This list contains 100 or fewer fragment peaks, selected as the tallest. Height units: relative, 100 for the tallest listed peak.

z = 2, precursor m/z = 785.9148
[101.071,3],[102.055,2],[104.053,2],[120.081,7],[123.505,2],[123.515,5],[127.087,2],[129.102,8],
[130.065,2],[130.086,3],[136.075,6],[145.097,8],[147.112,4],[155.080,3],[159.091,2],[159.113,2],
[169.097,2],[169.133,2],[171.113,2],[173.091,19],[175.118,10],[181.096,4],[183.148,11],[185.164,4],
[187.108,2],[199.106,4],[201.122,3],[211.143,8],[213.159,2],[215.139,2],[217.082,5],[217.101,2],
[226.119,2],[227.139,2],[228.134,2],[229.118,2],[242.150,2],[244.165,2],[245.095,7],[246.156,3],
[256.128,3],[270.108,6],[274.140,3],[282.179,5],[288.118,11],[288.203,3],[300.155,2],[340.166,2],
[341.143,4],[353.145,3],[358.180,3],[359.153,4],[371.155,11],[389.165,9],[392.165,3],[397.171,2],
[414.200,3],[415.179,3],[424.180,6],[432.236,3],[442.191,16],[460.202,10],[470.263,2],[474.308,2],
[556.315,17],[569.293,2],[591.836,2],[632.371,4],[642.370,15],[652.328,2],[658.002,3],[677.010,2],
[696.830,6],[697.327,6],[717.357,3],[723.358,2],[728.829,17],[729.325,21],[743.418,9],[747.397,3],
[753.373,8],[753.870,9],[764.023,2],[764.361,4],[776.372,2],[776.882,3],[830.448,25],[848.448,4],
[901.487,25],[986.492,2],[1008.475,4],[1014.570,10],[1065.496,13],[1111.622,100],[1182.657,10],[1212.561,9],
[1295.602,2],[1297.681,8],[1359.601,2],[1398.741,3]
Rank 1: TATDAPLASTPIWAR
Reliability: 99%
Competing matches: none in contention
Modifications: none | Precursor error: -0.0 ppm | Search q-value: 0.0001 | Protein match: 2-phosphoglycerate kinase (MARPO_0072s0015, A0A2R6WN27) | Location: 174-188 | Order not fixed by the main ion series: T1-A2, P11-I12
Marked peaks: 1111.622 y10, 830.448 y7, 901.487 y8, 173.091 b2, 556.315 y10^2, 442.191 b5-H2O, 642.370 y5, 371.155 b4-H2O, 288.118 ATD internal, 183.148 PL-CO internal, 175.118 y1, 1014.570 y9, 460.202 b5, 1182.657 y11, 389.165 b4, 743.418 y6, 145.097 a2, 1297.681 y12, 211.143 PL internal, 270.108 ATD-H2O internal, 217.082 TD internal, 282.179 APL internal, 359.153 ATDA internal, 199.106 TP internal, 181.096 TP-H2O internal, 432.236 y3, 1398.741 y13, 256.128 b3-H2O, 155.080 b2-H2O, 246.156 y2, 274.140 b3, 159.091 imm W, 169.097 AP internal, 171.113 TP-CO internal, 723.358 b8-H2O, 652.328 b7-H2O, 591.836 y11^2

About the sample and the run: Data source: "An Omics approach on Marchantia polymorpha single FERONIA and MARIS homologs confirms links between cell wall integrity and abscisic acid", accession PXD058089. The material is from Marchantia polymorpha. Conditions of this sample: run type: fraction series; material: thallus with rhizoids; pooled conditions: Tak-1, Tak-2, Mpfer-1, Mpmri-1; extract: strong cation exchange fractionation; fraction: SCX fraction 7. Cleaved with trypsin. Data were collected with HCD fragmentation on Q Exactive Plus.